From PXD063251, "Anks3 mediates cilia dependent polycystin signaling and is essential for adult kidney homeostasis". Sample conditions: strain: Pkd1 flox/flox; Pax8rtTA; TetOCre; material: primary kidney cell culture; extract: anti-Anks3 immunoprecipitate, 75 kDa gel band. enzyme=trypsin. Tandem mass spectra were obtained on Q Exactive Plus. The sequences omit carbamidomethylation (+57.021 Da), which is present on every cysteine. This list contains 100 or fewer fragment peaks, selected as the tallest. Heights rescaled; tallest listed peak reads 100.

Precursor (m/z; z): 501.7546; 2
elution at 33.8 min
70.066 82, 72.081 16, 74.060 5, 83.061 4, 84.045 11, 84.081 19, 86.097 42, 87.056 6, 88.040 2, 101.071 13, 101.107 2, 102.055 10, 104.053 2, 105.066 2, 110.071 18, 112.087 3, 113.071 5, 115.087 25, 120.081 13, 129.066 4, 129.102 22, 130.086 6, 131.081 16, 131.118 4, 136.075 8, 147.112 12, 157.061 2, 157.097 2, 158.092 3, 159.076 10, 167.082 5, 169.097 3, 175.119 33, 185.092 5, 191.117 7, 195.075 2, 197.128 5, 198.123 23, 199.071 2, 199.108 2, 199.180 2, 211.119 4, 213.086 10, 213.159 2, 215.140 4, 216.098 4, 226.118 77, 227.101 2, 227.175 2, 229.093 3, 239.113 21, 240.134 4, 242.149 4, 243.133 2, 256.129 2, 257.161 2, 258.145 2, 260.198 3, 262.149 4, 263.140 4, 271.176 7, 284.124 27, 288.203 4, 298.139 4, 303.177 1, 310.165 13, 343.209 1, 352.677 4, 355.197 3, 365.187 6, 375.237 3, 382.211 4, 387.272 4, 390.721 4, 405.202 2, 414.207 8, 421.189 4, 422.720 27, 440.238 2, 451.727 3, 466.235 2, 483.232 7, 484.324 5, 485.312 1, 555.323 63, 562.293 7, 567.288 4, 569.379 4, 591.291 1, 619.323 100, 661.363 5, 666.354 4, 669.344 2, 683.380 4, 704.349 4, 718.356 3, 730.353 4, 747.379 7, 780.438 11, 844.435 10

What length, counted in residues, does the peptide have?
The peptide is 9 residues long.

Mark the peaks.
y1 +R 175.119, y2 +S 262.149, y3 +I 375.237, y5 +PM(+15.99) 619.323, y5(2+) 310.165, y6 +Q 747.379, y7 +P 844.435, y7(2+) 422.720, y8(2+) +S 466.235, b2 +AS 159.076, b3 +P 256.129, y1-17 158.092, y5-64 555.323, y6-64 683.380, y6-17 730.353, y6-18(2+) 365.187, y7-64 780.438, y7-64(2+) 390.721, y7-17(2+) 414.207, a2 131.081, imm P 70.066, imm Q-17 84.045, imm L/I 86.097, imm Q 101.071, imm M 104.053, imm R-17 112.087

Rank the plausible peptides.
ASPQPM(+15.99)ISR (confidence 99%)

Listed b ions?
b2 and b3.